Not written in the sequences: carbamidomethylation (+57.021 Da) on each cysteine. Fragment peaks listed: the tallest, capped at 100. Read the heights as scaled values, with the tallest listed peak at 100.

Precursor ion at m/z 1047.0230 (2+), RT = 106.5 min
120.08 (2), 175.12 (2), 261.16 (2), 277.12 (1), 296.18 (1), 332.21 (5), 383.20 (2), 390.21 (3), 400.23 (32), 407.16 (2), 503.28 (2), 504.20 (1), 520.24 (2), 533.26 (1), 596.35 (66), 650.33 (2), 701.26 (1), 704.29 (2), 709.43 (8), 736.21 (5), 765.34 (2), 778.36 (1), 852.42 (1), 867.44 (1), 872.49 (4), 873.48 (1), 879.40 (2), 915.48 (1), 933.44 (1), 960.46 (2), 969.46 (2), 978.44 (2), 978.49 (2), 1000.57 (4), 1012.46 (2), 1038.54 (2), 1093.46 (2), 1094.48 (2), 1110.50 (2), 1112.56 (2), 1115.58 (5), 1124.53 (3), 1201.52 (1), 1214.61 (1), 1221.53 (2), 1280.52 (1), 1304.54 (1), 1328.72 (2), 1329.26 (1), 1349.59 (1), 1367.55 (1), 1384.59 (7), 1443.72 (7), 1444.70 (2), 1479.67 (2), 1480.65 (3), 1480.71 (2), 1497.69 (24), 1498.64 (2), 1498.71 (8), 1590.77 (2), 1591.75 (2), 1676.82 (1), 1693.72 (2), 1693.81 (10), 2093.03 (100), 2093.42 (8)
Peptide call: IFELM[+15.9949]DNVDQYIPVPQR (confidence 99%)
Modified residues: oxidation on M5 | Formula: C94H145N23O29S | Intensity explained: 81% | Backbone bonds with an ion: 13 of 16 | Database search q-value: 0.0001 | Precursor neutral mass: 2092.031 Da | Stretches of unproven order: I1-F2, P13-V14, P15-Q16
Explained peaks: {"2093.03": "precursor", "596.35": "y5", "400.23": "y3", "1497.69": "b12", "1693.81": "b14", "709.43": "y6", "1384.59": "b11", "1443.72": "y12", "1115.58": "y9", "1000.57": "y8", "872.49": "y7", "1480.65": "b12-NH3", "390.21": "b3", "407.16": "int. DQY", "765.34": "b6", "1590.77": "y13", "960.46": "b8-H2O", "650.33": "b5", "383.20": "y3-NH3", "879.40": "b7", "1221.53": "b10", "1479.67": "b12-H2O", "503.28": "b4", "1328.72": "y11", "120.08": "immonium F", "175.12": "y1", "261.16": "b2", "520.24": "int. DQYI", "277.12": "int. FE", "852.42": "y14++", "1676.82": "b14-NH3"}

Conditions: The digestion used trypsin. For these measurements the instrument was TripleTOF 5600.